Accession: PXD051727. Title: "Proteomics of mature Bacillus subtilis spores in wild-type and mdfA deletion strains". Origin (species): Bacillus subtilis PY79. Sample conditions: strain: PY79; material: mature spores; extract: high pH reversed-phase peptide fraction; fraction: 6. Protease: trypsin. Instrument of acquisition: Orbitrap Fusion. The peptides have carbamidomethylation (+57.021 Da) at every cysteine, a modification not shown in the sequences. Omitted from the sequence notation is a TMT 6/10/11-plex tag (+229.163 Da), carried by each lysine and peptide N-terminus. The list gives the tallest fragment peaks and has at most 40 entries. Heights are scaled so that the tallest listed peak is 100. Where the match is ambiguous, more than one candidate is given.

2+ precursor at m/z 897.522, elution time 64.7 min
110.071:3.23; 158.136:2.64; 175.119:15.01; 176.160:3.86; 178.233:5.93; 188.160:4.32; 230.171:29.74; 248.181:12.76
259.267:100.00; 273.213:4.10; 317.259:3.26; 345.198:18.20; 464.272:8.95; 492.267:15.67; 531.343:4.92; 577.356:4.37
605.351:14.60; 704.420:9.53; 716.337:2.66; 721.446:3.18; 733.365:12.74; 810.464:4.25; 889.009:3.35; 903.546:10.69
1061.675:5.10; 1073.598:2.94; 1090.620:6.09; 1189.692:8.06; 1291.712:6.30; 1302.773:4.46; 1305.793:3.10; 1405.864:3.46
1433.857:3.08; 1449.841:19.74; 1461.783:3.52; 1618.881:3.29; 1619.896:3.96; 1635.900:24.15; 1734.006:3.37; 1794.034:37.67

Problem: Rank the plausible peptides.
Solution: DFIVKPFQADR
Confidence: very strong, 99%

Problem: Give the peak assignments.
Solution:
* 175.119 = y1
* 230.171 = tag ion
* 345.198 = b1
* 464.272 = a2
* 492.267 = b2
* 531.343 = b5++
* 577.356 = a3
* 605.351 = b3
* 704.420 = b4
* 716.337 = y6-NH3
* 733.365 = y6
* 810.464 = b10++
* 889.009 = p-NH3++
* 1061.675 = b5
* 1073.598 = y7-NH3
* 1090.620 = y7
* 1189.692 = y8
* 1302.773 = y9
* 1305.793 = b7
* 1405.864 = a8
* 1433.857 = b8
* 1449.841 = y10
* 1794.034 = p

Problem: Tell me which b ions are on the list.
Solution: b1, b2, b3, b4, b5, b7, b8 and b10.